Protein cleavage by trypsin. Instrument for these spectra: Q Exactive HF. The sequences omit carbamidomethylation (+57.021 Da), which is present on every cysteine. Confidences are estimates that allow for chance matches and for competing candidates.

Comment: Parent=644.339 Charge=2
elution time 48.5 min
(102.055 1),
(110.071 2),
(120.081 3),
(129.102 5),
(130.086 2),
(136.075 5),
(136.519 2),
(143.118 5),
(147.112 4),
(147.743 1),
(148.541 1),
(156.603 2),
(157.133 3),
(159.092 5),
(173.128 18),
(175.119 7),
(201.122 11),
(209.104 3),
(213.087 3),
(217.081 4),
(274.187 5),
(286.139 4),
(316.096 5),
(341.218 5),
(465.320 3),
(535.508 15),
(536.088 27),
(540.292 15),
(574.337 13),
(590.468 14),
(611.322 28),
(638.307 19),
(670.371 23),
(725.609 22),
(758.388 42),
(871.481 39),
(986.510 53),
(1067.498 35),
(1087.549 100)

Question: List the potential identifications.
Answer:
1) SITDLFAHEVR (confidence 99%)

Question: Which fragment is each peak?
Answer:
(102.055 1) E immonium,
(110.071 2) H immonium,
(120.081 3) F immonium,
(129.102 5) unknown,
(130.086 2) unknown,
(136.075 5) unknown,
(136.519 2) unknown,
(143.118 5) unknown,
(147.112 4) unknown,
(147.743 1) unknown,
(148.541 1) unknown,
(156.603 2) unknown,
(157.133 3) unknown,
(159.092 5) unknown,
(173.128 18) a2,
(175.119 7) y1,
(201.122 11) b2,
(209.104 3) int. AH,
(213.087 3) unknown,
(217.081 4) int. TD,
(274.187 5) y2,
(286.139 4) unknown,
(316.096 5) unknown,
(341.218 5) unknown,
(465.320 3) unknown,
(535.508 15) unknown,
(536.088 27) unknown,
(540.292 15) y4,
(574.337 13) unknown,
(590.468 14) unknown,
(611.322 28) y5,
(638.307 19) unknown,
(670.371 23) unknown,
(725.609 22) unknown,
(758.388 42) y6,
(871.481 39) y7,
(986.510 53) y8,
(1067.498 35) unknown,
(1087.549 100) y9

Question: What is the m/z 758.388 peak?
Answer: Peak m/z 758.388 -> y6: the last 6 residues (FAHEVR), charge 1+.

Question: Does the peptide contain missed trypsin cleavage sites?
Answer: Zero.

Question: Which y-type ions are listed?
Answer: y1, y2, y4, y5, y6, y7, y8 and y9.